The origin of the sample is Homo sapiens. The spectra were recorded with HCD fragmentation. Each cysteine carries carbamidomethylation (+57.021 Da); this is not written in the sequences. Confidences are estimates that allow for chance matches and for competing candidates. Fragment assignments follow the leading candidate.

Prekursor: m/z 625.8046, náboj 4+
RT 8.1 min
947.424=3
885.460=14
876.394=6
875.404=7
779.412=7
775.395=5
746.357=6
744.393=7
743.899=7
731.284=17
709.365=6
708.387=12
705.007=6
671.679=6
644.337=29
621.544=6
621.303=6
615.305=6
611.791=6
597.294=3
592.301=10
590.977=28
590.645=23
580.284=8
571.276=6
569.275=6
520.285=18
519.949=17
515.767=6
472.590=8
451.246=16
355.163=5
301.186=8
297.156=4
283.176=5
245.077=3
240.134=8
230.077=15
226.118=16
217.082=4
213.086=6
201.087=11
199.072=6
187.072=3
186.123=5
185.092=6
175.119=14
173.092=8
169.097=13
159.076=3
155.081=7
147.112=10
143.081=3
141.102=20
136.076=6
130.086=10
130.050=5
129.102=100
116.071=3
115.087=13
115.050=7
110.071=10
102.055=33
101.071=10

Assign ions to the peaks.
{"y(1)": 175.119, "y(7)++": 451.246, "y(8)++": 515.767, "y(9)++": 580.284, "y(10)++": 644.337, "y(11)++": 708.387, "y(11)+++": 472.590, "y(12)++": 743.899, "y(13)++": 779.412, "y(13)+++": 519.949, "y(15)++": 885.460, "y(15)+++": 590.645, "y(17)+++": 671.679, "y(20)++++": 597.294, "b(2)": 115.050, "b(3)": 230.077, "b(7)": 731.284, "y(9)-H2O++": 571.276, "prec-H2O++++": 621.303, "prec-NH3++++": 621.544, "int. PDAA": 355.163, "Imm-Q": 101.071, "Imm-E": 102.055, "y(13)+++ 13C": 520.285, "y(15)+++ 13C": 590.977}

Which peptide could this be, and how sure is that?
{"GGDEEKDPDAAKKEEERQEALR": "99%"}